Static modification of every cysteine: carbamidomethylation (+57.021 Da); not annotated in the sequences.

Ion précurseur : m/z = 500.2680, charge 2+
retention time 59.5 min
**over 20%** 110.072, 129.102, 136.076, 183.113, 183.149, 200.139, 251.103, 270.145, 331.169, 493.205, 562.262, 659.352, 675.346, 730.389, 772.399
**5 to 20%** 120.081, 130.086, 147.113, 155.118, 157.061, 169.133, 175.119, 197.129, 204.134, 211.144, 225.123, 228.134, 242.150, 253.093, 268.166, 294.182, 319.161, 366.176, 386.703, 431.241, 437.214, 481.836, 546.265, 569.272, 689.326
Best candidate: (fo)-QLALDHFK (high, 85%)
PTMs: formylation on the N-terminus | Elemental formula: C46H70N12O13 | Theoretical neutral mass: 998.5185 Da | Mass error: +2.9 ppm | Share of listed intensity explained: 32% | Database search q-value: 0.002 | Protein's organism: Homo sapiens
Matched peaks: 147.113 y1 +K | 294.182 y2 +F | 431.241 y3 +H | 546.265 y4 +D | 659.352 y5 +L | 730.389 y6 +A | 157.061 b1 +(fo)-Q | 270.145 b2 +L | 129.102 y1-H2O | 130.086 y1-NH3 | 689.326 b6-NH3 | 242.150 a2 | 366.176 LDH internal | 437.214 ALDH internal | 110.072 imm(H) | 120.081 imm(F)
Apparently also in the isolation window: NLPLGWDGK, 2+, precursor 500.27. Ions: 204.134 y2 | 228.134 b2 | 319.161 y3 | 562.262 y5 | 675.346 y6 | 772.399 y7

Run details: The sample was prepared from Homo sapiens. Proteins were proteolysed with trypsin. The instrument was Q Exactive Plus, and the fragmentation method was HCD.